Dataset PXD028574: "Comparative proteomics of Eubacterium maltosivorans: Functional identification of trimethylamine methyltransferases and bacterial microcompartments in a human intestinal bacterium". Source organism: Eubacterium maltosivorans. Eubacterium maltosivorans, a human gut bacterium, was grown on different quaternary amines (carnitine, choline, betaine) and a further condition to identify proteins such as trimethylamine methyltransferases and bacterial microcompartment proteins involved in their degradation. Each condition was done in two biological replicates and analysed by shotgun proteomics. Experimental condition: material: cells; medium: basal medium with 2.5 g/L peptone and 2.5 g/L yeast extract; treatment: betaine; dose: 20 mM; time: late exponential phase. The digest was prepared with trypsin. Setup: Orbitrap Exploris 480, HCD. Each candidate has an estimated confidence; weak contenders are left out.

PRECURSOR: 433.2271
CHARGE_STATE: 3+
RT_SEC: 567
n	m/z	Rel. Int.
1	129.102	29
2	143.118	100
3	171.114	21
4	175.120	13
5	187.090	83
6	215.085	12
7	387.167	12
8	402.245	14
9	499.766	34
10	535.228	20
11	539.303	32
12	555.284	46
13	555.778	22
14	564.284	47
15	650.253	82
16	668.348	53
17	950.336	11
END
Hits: {"GIEMAKEHINR": "very strong, 99%"}
Mods: none
Calculated mass: 1296.6609 Da
Precursor error: -1.1 ppm
Bonds covered: 6 of 10
Order taken from the database: G1-I2, M4-K6, I9-N10
Peak identities: y1 175.120, y3 402.245, y4 539.303, y5 668.348, y8 2+ 499.766, y9 2+ 564.284, b2 171.114, y9-H2O 2+ 555.284, y9-NH3 2+ 555.778, a2 143.118